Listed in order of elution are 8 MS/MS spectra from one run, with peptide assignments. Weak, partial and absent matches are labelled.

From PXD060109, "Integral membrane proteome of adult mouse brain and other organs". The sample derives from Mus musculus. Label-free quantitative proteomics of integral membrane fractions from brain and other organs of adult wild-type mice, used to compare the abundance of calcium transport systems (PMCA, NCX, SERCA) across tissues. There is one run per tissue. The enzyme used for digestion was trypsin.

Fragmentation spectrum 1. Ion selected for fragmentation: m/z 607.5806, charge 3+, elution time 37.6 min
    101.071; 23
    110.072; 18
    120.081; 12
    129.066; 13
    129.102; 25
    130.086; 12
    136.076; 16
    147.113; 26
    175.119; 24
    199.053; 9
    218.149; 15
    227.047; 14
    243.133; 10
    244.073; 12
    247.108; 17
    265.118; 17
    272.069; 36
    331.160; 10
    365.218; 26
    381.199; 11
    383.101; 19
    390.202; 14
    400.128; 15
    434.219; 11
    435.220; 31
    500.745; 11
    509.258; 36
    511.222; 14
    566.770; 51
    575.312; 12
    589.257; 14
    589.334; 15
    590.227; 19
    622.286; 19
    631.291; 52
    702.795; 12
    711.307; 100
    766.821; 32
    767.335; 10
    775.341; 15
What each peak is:
175.12: y1 +R
381.20: y6++
509.26: y8++ +QQ
566.77: y9++ +D
631.29: y10++ +E
711.31: y11++ +C(cam)
775.34: y12++ +Q
272.07: b2 +C(cam)Q(-nh3)
400.13: b3 +Q
500.75: y8-NH3++
622.29: y10-H2O++
702.80: y11-NH3++
766.82: y12-NH3++
383.10: b3-NH3
244.07: a2
101.07: imm(Q)
Rank 1: C(cam)Q(-nh3)QC(cam)EDQQREEATR (prob. 55%); C(cam)QQ(-nh3)C(cam)EDQQREEATR (prob. 15%); none of these (prob. 30%)
These differ only in where the modification sits.

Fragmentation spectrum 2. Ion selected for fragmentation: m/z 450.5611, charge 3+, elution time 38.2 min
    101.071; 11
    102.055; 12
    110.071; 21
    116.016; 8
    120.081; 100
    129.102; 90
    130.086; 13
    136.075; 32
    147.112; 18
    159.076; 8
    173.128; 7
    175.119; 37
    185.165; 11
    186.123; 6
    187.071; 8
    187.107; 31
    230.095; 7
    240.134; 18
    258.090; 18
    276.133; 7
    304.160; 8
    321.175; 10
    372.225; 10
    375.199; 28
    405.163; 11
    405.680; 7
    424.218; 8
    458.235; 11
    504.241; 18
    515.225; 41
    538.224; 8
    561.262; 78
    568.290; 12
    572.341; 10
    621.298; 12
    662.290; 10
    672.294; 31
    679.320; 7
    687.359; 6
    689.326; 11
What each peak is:
147.11: y1 +K
321.18: y3 +SS
621.30: y5 +FH(ox)
504.24: y9++
568.29: y10++ +K
129.10: y1-H2O
130.09: y1-NH3
187.11: a2
102.06: imm(E)
110.07: imm(H)
120.08: imm(F)
Rank 1: DVKGESLFH(ox)SSK (prob. 25%); none of these (prob. 75%)

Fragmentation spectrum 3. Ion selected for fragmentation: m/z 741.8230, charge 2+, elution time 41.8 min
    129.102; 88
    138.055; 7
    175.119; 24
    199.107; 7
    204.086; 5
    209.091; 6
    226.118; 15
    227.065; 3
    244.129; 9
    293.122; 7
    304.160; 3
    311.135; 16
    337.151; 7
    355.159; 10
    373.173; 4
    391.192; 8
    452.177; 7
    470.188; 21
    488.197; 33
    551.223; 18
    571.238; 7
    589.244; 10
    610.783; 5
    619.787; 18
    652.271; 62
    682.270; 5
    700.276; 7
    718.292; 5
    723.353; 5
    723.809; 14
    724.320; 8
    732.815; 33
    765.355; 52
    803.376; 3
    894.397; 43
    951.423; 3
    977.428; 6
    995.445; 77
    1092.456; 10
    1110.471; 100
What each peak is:
175.12: y1 +R
304.16: y2 +E
391.19: y3 +S
551.22: y4 +C(cam)
652.27: y5 +T
765.36: y6 +I
894.40: y7 +E
995.45: y8 +T
1110.47: y9 +D
619.79: y10++ +K
373.17: b3 +(fo)-TDK
488.20: b4 +D
589.24: b5 +T
718.29: b6 +E
1092.46: b9 +ITC(cam)
977.43: y8-H2O
610.78: y10-H2O++
227.07: b2-H2O
355.16: b3-H2O
470.19: b4-H2O
571.24: b5-H2O
700.28: b6-H2O
732.82: prec-H2O++
244.13: internal DK
Rank 1: (fo)-TDKDTEITC(cam)SER (prob. 85%); none of these (prob. 15%)
Intensity explained: 74%

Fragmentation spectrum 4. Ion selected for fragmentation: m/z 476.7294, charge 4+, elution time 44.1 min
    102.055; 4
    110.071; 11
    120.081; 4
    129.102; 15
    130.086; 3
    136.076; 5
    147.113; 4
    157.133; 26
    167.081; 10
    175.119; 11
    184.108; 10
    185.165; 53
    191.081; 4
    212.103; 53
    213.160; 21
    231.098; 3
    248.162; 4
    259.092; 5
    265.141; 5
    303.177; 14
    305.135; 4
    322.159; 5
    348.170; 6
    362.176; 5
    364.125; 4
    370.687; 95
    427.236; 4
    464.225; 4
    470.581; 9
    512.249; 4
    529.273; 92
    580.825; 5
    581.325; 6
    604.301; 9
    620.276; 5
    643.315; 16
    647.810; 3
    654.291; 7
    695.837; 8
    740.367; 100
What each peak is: no ion series assigned
Rank 1: not identified

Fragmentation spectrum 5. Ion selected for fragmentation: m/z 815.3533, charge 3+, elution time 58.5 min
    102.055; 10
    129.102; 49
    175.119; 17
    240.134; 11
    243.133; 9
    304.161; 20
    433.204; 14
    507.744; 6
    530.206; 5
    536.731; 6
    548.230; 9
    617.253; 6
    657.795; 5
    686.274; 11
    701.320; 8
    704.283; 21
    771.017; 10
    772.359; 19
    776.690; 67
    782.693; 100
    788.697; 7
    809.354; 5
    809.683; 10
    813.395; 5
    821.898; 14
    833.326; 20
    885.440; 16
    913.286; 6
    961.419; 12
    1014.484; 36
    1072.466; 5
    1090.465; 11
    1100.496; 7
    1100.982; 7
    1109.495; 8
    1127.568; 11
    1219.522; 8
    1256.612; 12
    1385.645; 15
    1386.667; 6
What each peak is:
175.12: y1 +R
304.16: y2 +E
433.20: y3 +E
548.23: y4 +D
530.21: y8++
701.32: b7
772.36: b8 +A
885.44: b9 +L
1014.48: b10 +E
507.74: b10++
1127.57: b11 +L
1256.61: b12 +E
1385.65: b13 +E
821.90: b15++ +KE
617.25: y5-H3PO4
704.28: y6-H3PO4
833.33: y7-H3PO4
913.29: y7-H2O
961.42: y8-H3PO4
1090.47: y9-H3PO4
1109.50: y20-H3PO4++
782.69: prec-H3PO4+++
809.35: prec-H2O+++
809.68: prec-NH3+++
243.13: internal LE
102.06: imm(E)
Rank 1: KGGQSNEALELEEKESS(ph)DEER (prob. 90%); KGGQSNEALELEEKES(ph)SDEER (prob. 5%)
These differ only in where the modification sits.
Intensity explained: 67%

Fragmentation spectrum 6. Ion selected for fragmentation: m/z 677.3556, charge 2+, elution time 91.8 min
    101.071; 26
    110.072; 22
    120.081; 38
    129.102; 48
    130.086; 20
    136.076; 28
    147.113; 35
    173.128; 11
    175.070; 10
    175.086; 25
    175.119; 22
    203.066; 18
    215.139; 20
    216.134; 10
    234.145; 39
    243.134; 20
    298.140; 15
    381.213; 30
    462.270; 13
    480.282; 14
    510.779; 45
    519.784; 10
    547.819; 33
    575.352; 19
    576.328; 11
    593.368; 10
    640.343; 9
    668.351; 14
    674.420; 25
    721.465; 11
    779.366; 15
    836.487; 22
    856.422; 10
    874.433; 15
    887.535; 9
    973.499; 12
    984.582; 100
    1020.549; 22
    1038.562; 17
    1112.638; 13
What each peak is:
147.11: y1 +K
234.15: y2 +S
381.21: y3 +F
480.28: y4 +V
593.37: y5 +L
721.47: y6 +K
836.49: y7 +D
1038.56: y8 +W(ox)
519.78: y8++
576.33: y9++ +L
203.07: b2 +DS
874.43: b7
973.50: b8 +V
129.10: y1-H2O
130.09: y1-NH3
216.13: y2-H2O
462.27: y4-H2O
575.35: y5-H2O
1020.55: y8-H2O
510.78: y8-H2O++
298.14: b3-H2O
856.42: b7-H2O
175.07: a2
668.35: prec-H2O++
120.08: imm(F)
Rank 1: DSLW(ox)DKLVFSK (prob. 90%)
Intensity explained: 57%

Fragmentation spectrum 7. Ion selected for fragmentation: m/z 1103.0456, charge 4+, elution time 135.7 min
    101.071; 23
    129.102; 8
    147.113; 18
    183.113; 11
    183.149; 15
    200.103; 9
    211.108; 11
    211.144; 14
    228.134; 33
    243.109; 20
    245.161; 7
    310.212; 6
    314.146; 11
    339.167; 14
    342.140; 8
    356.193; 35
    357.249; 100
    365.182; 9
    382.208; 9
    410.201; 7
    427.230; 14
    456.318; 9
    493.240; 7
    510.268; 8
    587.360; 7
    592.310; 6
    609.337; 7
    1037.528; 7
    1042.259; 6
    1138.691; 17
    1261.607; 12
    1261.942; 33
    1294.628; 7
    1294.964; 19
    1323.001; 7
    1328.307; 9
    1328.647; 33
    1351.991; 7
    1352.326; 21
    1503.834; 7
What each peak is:
147.11: y1 +K
357.25: y3 +PL
456.32: y4 +V
587.36: y5 +M
1138.69: y10
1503.83: y13 +SFM
1261.61: y33+++
1294.63: y34+++ +V
1328.31: y35+++ +T
1351.99: y36+++ +A
228.13: b2 +LN
356.19: b3 +Q
427.23: b4 +A
129.10: y1-H2O
211.11: b2-NH3
339.17: b3-NH3
410.20: b4-NH3
510.27: b5-H2O
609.34: b6-H2O
183.15: internal PI-CO
200.10: internal QA
211.14: internal PI
243.11: internal NQ
310.21: internal PIV
314.15: internal NQA
101.07: imm(Q)
1261.94: y33+++ 13C
1294.96: y34+++ 13C
1328.65: y35+++ 13C
1352.33: y36+++ 13C
Rank 1: LNQATVTSNRPGLFYGQC(pam)SEIC(cam)GSNHSFMPIVLEMVPLK (prob. 30%); none of these (prob. 70%)

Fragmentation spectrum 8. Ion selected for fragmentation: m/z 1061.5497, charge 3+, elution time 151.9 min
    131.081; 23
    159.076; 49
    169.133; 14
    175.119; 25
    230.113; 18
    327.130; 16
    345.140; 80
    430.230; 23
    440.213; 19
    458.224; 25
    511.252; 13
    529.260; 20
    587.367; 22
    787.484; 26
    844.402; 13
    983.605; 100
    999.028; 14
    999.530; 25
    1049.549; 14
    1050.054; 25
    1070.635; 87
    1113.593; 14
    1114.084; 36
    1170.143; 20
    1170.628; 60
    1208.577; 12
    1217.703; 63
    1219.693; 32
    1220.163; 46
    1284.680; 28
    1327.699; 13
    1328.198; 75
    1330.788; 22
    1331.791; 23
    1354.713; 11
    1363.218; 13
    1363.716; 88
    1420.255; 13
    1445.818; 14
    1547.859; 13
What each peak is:
175.12: y1 +R
587.37: y4 +WLL
787.48: y6 +SI
983.61: y8 +PV
1070.64: y9 +S
1217.70: y10 +F
1330.79: y11 +L
999.03: y17++
1049.55: y18++ +T
1113.59: y19++ +Q
1327.70: y23++
1363.22: y24++ +A
159.08: b2 +SA
230.11: b3 +A
345.14: b4 +D
458.22: b5 +I
529.26: b6 +A
844.40: b9 +SEV
1354.71: y24-NH3++
327.13: b4-H2O
440.21: b5-H2O
511.25: b6-H2O
131.08: a2
430.23: a5
999.53: y17++ 13C
1050.05: y18++ 13C
1331.79: y11 13C
Rank 1: SAADIASEVLQTPVTMTDLFSPVSIWLLR and a sodium ion in place of a proton (+21.982 Da), position not fixed by the fragments (prob. 90%)